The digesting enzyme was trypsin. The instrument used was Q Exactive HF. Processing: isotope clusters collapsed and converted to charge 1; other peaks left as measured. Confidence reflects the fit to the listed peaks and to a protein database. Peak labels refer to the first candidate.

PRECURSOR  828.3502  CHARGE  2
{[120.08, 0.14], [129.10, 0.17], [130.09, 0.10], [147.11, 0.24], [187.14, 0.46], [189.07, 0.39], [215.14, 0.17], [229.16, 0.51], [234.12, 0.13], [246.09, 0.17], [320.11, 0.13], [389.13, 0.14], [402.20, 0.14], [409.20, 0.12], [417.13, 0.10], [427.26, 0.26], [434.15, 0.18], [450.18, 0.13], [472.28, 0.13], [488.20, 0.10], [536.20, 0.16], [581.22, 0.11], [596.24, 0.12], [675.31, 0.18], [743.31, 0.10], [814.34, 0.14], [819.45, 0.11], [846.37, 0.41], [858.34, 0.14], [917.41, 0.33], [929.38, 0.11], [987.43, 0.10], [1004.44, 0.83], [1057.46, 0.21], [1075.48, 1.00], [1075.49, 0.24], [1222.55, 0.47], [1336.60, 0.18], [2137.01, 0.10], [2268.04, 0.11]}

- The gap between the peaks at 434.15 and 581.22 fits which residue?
  A difference of 147.07 is observed; it matches phenylalanine (F), residue mass 147.07.

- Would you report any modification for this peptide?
  No, none to report.

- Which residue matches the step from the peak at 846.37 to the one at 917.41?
  The spacing of 71.04 matches alanine (A), whose residue mass is 71.04.

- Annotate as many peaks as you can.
  120.08  imm(F)
129.10  y1-H2O
130.09  y1-NH3
147.11  y1
189.07  b2
246.09  internal MN
320.11  b3
417.13  b4-NH3
434.15  b4
450.18  internal GMNF
581.22  b5
675.31  y5
846.37  y7
917.41  y8
987.43  y9-NH3
1004.44  y9
1075.48  y10
1222.55  y11
1336.60  y12

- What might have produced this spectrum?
  * MGMNFASAGNHEFDK: 99%

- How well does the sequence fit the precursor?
  Error in ppm: -0.6 (calculated m/z 828.3507).

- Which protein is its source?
  Endonuclease YhcR (yhcR2, A0ABY3ZAI3), residues 127 to 141.

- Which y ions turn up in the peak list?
  y1, y5, y7, y8, y9, y10, y11 and y12.